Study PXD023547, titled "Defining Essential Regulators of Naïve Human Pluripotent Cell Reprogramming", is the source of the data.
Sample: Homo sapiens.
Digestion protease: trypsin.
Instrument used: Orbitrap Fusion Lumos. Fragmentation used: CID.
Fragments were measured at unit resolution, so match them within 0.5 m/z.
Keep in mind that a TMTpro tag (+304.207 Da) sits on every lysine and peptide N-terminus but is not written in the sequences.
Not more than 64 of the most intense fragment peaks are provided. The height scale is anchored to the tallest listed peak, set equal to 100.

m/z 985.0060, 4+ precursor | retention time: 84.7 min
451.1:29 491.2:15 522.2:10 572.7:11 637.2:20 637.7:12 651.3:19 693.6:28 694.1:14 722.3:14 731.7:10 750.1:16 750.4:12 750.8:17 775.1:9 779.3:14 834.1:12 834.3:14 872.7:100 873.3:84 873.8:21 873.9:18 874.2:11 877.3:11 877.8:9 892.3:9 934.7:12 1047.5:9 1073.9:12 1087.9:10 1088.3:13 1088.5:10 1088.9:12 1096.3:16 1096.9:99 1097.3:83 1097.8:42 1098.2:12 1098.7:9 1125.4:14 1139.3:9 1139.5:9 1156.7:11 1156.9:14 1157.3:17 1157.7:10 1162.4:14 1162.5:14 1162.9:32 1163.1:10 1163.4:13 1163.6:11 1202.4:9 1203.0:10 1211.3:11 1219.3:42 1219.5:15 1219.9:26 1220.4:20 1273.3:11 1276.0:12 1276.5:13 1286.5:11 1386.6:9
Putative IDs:
#1 DQQSAFYEILN(deam)MPNLNEEQRN(deam)GFIQSLK [30%]
#2 DQQSAFYEILNMPNLN(deam)EEQRN(deam)GFIQSLK [20%]
#3 DQQSAFYEILNMPN(deam)LNEEQRN(deam)GFIQSLK [15%]
#4 DQQSAFYEILNMPNLNEEQ(deam)RN(deam)GFIQSLK [10%]
#5 something unlisted [25%]
Measured neutral mass: 3935.995 Da
Labelled peaks (best match): 451.1 y1, 651.3 y3, 779.3 y4, 834.3 b5, 873.3 b12²⁺, 892.3 y5, 1096.9 y16²⁺, 1156.9 b17²⁺, 1219.3 y18²⁺, 1276.0 y19²⁺, 1386.6 b9